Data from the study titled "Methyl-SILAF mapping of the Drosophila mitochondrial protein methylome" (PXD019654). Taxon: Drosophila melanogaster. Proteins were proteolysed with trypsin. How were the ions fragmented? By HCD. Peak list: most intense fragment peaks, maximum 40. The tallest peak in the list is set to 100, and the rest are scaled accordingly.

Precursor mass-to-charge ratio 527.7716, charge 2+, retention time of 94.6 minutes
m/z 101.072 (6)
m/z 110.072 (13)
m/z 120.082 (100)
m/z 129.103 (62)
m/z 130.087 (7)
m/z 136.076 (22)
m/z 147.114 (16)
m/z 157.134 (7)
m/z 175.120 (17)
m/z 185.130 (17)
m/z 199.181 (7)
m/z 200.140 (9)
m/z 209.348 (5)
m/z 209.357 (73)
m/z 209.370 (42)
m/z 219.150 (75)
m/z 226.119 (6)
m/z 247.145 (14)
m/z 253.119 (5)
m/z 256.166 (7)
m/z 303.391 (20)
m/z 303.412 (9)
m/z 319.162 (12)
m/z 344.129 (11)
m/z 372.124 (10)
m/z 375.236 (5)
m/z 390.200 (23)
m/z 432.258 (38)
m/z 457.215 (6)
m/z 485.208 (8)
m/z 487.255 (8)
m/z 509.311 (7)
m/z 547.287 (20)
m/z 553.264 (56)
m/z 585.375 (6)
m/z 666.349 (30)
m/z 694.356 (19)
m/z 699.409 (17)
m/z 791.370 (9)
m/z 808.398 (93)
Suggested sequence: FVNFDGSLR 99%
Molecular formula: C48H71N13O14 | Calculated monoisotopic mass: 1053.5243 Da | Error: +4.1 ppm | Bond coverage: 6 of 8 | Taxon: Drosophila melanogaster | Measured neutral mass: 1053.529 Da | Order taken from the database: F1-V2, S7-L8
Peak assignments: {"120.082": "imm. F", "175.120": "y1", "219.150": "a2", "247.145": "b2", "375.236": "y3", "432.258": "y4", "547.287": "y5", "694.356": "y6", "791.370": "y7-NH3", "808.398": "y7"}